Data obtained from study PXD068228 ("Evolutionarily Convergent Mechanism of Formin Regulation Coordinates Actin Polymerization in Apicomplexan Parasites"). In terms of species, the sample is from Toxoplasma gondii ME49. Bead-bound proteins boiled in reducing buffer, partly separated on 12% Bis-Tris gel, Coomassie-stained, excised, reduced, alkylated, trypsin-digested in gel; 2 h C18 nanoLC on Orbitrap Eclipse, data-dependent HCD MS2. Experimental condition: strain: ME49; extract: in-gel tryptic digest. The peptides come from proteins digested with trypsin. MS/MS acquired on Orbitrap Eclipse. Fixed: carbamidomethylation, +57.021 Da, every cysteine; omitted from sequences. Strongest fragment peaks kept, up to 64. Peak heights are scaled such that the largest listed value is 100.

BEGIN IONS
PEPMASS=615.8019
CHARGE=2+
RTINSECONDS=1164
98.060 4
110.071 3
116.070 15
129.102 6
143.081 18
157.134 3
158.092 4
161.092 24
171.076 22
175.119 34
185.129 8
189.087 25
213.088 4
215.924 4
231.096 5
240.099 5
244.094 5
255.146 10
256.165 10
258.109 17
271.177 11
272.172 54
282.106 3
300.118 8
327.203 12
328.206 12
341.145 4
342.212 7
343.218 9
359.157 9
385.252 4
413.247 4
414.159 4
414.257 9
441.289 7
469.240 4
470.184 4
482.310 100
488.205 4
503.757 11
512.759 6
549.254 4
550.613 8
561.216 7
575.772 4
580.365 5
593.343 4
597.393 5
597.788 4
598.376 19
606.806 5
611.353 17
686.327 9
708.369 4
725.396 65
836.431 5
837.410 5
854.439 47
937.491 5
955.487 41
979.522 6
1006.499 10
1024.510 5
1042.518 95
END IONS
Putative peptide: STSTENEPIPR
Posterior probability: 0.99
Modified residues: none; Theoretical neutral mass: 1229.5888 Da; Error: +0.4 ppm; Matched intensity: 69%; Bonds covered: 9 of 10; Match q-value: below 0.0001; Protein: Sortilin, putative (TGME49_290160, S8F3E1); Position in protein: 1009-1019; Taxon: Toxoplasma gondii; Order not shown by the fragments: S1-T2
Peak labels: y1-17 (158.092), a2 (161.092), b2-18 (171.076), y1 (175.119), b2 (189.087), internal-TE-18 (213.088), internal-TE (231.096), internal-EN (244.094), y2-17 (255.146), b3-18 (258.109), y2 (272.172), internal-NEP (341.145), b4-18 (359.157), y3 (385.252), y8-18^2 (469.240), y4 (482.310), y9-18^2 (512.759), y5-18 (593.343), y5 (611.353), y6-17 (708.369), y6 (725.396), y7-18 (836.431), y7-17 (837.410), y7 (854.439), y8 (955.487), y9-18 (1024.510), y9 (1042.518)